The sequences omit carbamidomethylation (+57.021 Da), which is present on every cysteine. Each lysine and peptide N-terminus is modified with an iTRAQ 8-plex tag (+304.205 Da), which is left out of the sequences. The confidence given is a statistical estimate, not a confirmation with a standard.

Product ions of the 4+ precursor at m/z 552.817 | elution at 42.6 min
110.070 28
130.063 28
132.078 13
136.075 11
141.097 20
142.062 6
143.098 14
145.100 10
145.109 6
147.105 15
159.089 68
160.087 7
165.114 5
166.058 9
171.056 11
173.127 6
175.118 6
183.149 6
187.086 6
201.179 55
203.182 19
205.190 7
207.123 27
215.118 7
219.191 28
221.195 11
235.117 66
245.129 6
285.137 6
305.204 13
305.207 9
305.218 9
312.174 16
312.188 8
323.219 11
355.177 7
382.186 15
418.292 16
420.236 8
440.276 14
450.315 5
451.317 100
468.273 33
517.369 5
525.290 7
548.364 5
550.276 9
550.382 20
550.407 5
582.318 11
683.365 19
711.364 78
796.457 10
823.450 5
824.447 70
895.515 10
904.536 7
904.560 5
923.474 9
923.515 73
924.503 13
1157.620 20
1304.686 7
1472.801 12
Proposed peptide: YGGELVPHFPAWVK (confidence 99%)
Modifications: only the fixed ones
Share of listed intensity explained: 61%
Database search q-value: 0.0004
Protein match: Filamin-B (Flnb, Q80X90)
Residues: 1208-1221
Precursor neutral mass: 2207.239 Da
Residues the ladder does not order: P7-H8, P10-A11
Assigned peaks: {"imm. H": 110.07, "imm. Y": 136.08, "imm. W": 159.09, "int PH-CO": 207.12, "int PH": 235.12, "int FP": 245.13, "int PAW": 355.18, "int PHF": 382.19, "a1": 440.28, "y1": 451.32, "b1": 468.27, "b2": 525.29, "int PHFPA": 550.28, "y2": 550.38, "b3": 582.32, "a4": 683.37, "b4": 711.36, "b5": 824.45, "a6": 895.52, "y5": 904.56, "b6": 923.52, "b8": 1157.62, "b9": 1304.69, "b11": 1472.80}

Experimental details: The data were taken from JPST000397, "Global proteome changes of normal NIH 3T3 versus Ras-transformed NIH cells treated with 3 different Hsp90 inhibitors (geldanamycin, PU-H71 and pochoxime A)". Taxonomy: Mus musculus. Sample conditions: material: cultured fibroblast cells; time: 24 h treatment; medium: DMEM with 10% fetal bovine serum; mixed in run: normal NIH-3T3 and Ras-transformed NIH-3T3 cells treated with vehicle (DMSO), geldanamycin, PU-H71 or pochoxime A. Proteins were digested with trypsin. The instrument used was TripleTOF 5600.